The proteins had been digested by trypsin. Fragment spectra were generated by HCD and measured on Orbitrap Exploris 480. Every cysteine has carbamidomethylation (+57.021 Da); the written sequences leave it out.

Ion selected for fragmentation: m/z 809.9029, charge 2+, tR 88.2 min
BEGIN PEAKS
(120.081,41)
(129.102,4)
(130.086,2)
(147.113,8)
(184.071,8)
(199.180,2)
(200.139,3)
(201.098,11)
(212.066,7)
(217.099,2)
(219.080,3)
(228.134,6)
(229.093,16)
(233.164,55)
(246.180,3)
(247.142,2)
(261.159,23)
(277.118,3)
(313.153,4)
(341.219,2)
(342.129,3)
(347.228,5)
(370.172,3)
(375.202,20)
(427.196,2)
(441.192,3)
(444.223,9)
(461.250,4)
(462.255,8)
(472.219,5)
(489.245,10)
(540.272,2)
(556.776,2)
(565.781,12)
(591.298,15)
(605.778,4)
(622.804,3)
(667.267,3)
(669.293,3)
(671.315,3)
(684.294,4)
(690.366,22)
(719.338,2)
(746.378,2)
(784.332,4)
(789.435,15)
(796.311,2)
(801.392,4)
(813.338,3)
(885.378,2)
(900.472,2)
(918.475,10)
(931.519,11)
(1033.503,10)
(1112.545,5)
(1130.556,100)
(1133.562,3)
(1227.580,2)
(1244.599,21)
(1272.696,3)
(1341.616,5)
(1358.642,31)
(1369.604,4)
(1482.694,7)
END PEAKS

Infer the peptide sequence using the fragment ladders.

Since the precursor at m/z 809.9029 has charge 2+, its neutral mass is 1617.791 Da.

y ladder, starting at 19.018 for water plus a proton, read from the C-terminus:
y1 147.113: +128.095 = K
y2 246.180: +99.067 = V
y3 347.228: +101.048 = T
y4 462.255: +115.027 = D
y5 591.298: +129.043 = E
y6 690.366: +99.068 = V
y7 789.435: +99.069 = V
y8 918.475: +129.040 = E
y9 1033.503: +115.028 = D
y10 1130.556: +97.053 = P
y11 1244.599: +114.043 = N
y12 1358.642: +114.043 = N
Intact peptide (MH+) less the final y ion: 260.16 = possibly F + L/I (order not shown)

b series, read from the N-terminus, beginning at a proton (1.007):
b2 261.159: +260.152 = possibly F + L/I (order not shown)
b3 375.202: +114.043 = N
b4 489.245: +114.043 = N

Partial sequence: {260.152}NNPDEVVEDTVK.

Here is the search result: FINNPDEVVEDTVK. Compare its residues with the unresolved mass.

260.152: FI, 260.152 by calculation
Whole peptide: calculated 1617.789 Da, measured 1617.791.

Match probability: 99%
Assigned peaks:
120.081,imm(F)
129.102,y1-H2O
130.086,y1-NH3
147.113,y1
200.139,int. IN-CO
201.098,int. NN-CO
228.134,int. IN
229.093,int. NN
233.164,a2
246.180,y2
261.159,b2
342.129,int. PDE
347.228,y3
375.202,b3
461.250,a4
462.255,y4
472.219,b4-NH3
489.245,b4
556.776,y10-H2O++
565.781,y10++
591.298,y5
622.804,y11++
671.315,y12-NH3++
684.294,b6-NH3
690.366,y6
789.435,y7
801.392,parent-NH3++
813.338,b7-NH3
900.472,y8-H2O
918.475,y8
1033.503,y9
1112.545,y10-H2O
1130.556,y10
1227.580,y11-NH3
1244.599,y11
1341.616,y12-NH3
1358.642,y12